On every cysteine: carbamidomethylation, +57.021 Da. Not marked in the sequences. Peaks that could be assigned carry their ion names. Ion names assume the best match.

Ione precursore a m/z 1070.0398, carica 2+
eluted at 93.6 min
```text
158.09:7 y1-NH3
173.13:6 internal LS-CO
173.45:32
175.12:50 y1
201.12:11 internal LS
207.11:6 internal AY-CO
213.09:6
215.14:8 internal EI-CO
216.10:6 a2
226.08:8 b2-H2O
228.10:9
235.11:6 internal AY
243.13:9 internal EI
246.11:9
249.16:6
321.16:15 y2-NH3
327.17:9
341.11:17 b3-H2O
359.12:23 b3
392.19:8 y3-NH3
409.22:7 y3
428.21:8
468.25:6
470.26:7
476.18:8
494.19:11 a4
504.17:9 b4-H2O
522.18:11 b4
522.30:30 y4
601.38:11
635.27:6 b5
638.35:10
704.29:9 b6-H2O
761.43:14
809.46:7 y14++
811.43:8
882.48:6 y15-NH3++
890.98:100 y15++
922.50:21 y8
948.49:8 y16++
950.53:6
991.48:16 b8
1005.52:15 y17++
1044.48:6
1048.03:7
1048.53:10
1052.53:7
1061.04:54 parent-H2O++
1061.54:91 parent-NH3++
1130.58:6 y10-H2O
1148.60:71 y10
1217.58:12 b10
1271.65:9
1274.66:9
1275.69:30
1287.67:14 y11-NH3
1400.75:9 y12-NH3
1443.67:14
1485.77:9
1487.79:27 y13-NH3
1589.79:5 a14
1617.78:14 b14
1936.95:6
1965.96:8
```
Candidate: ENDYLSIRPEIGTELAYR
How sure: firm
Close rivals: none found
Modifications: none; Error: +0.3 ppm; Intensity explained: 74%; Cleavages seen: 10 of 17; Measured neutral mass: 2138.065 Da; Order not fixed by the main ion series: S6-R8, P9-E10, I11-E14, A16-Y17

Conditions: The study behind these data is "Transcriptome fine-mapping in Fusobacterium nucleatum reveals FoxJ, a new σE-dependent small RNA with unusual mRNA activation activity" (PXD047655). Species of origin: Fusobacterium nucleatum subsp. nucleatum ATCC 23726. Conditions of this sample: strain: ATCC 23726; material: cells; genome: NZ_CP028109.1. For digestion, trypsin was used. Fragmentation was carried out by HCD, with Orbitrap Fusion as the instrument.